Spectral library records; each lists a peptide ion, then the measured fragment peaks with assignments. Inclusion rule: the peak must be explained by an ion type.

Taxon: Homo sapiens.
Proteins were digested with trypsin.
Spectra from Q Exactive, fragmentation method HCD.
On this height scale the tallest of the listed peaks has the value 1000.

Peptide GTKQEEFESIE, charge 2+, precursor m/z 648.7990
- 101.071(100) <immonium Q>
- 102.055(330) <immonium E>
- 120.080(471) <immonium F>
- 130.049(182) <y1-H2O>
- 131.080(80) <a2>
- 148.059(1000) <y1>
- 159.075(83) <b2>
- 173.127(483) <int. SI-CO>
- 199.070(77) <int. ES-H2O>
- 201.122(302) <int. SI>
- 217.081(51) <int. ES>
- 249.121(77) <int. EF-CO>
- 258.107(56) <int. QE>
- 259.105(73) <int. EF-H2O>
- 261.143(407) <y2>
- 277.116(165) <int. EF>
- 346.136(103) <int. FES-H2O>
- 348.174(75) <y3>
- 364.149(59) <int. FES>
- 369.138(42) <int. QEE-H2O>
- 387.146(79) <int. QEE>
- 415.228(122) <b4>
- 509.724(57) <b9-H2O^2+>
- 515.242(43) <int. KQEE>
- 526.260(42) <b5-H2O>
- 544.266(91) <b5>
- 655.300(80) <b6-H2O>
- 656.282(61) <b6-NH3>
- 673.310(232) <b6>
- 802.363(50) <b7-H2O>
- 820.373(126) <b7>
- 931.405(45) <b8-H2O>
- 949.410(132) <b8>
- 1018.442(308) <b9-H2O>
- 1036.446(225) <b9>
Confidence: 0.99

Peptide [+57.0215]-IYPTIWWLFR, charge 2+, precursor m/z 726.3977
- 136.075(121) <immonium Y>
- 143.117(1000) <a1>
- 171.111(30) <b1>
- 175.118(48) <y1>
- 181.096(41) <int. PT-H2O>
- 199.106(53) <int. PT>
- 233.163(12) <int. LF-CO>
- 261.158(79) <int. LF>
- 294.179(36) <int. PTI-H2O>
- 305.159(10) <y2-NH3>
- 306.179(568) <a2>
- 312.189(25) <int. PTI>
- 322.185(20) <y2>
- 334.174(50) <b2>
- 373.164(13) <int. WW>
- 435.268(26) <y3>
- 486.244(14) <int. IWW>
- 498.267(20) <int. PTIW>
- 559.807(29) <y8^2+>
- 621.347(55) <y4>
- 684.345(20) <int. PTIWW>
- 797.427(10) <int. PTIWWL>
- 807.425(120) <y5>
- 920.507(62) <y6>
- 1021.555(74) <y7>
- 1100.596(24) <y8-H2O>
- 1101.590(29) <y8-NH3>
- 1118.607(791) <y8>
- 1281.671(42) <y9>
Confidence: 0.85

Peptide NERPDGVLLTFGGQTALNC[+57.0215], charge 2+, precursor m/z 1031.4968
- 179.048(463) <y1>
- 276.063(441) <y2-NH3>
- 293.090(1000) <y2>
- 400.188(259) <b3>
- 406.172(322) <y3>
- 768.355(345) <b7>
- 881.444(535) <b8>
- 966.533(264) <a9>
- 994.527(759) <b9>
- 1095.573(381) <b10>
- 1242.642(399) <b11>
- 1299.664(273) <b12>
- 1484.752(240) <b14>
- 1656.824(247) <b16>
- 1657.819(346) <b16 13C>
Confidence: 0.99